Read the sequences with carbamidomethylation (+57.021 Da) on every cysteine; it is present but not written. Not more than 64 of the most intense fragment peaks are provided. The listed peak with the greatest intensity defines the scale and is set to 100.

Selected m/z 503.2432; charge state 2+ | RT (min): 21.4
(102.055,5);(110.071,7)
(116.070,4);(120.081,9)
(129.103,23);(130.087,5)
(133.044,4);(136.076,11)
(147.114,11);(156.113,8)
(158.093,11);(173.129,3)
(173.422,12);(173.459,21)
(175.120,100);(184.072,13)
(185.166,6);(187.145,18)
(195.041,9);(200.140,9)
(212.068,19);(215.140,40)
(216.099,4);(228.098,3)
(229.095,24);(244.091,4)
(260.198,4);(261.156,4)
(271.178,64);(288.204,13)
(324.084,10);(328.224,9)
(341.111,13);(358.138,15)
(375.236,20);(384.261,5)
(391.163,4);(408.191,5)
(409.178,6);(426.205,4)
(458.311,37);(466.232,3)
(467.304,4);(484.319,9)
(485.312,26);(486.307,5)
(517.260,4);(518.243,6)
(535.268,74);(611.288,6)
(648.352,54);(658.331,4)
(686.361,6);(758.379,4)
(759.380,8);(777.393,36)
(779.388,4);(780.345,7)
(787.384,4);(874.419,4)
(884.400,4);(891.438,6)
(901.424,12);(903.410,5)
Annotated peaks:
mz,ion
175.120,y1 +R
288.204,y2 +I
375.236,y3 +S
535.268,y4 +C
648.352,y5 +I
777.393,y6 +E
891.438,y7 +N
229.095,b2 +NN
358.138,b3 +E
158.093,y1-NH3
271.178,y2-NH3
517.260,y4-H2O
518.243,y4-NH3
759.380,y6-H2O
874.419,y7-NH3
212.068,b2-NH3
341.111,b3-NH3
102.055,imm E
133.044,imm C(cam)
Plausible peptides:
1. NNEICSIR 0.99
Theoretical neutral mass: 1004.4709 Da
Precursor error: +0.9 ppm
Intensity explained: 54%
Bond coverage: 7 of 7
Protein: arsenite-transporting ATPase (HMPREF0397_1651, D5REL6)
Location: 204-211
Taxon: Fusobacterium nucleatum
Residues whose order the peaks leave open: none

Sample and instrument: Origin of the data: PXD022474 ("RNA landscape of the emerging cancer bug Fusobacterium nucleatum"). organism=Fusobacterium nucleatum subsp. nucleatum ATCC 23726. The study maps the RNA landscape of Fusobacterium nucleatum and tests the regulatory sRNA FoxI by proteomics. Total protein or outer membrane fractions were analysed from bacteria carrying an empty vector, a FoxI overexpression plasmid, or a plasmid expressing the mutant FoxI-3C, with a gel region of interest analysed. Sample details: strain: ATCC 23726. Digest: trypsin. MS2 spectra: HCD, acquired on Orbitrap Fusion.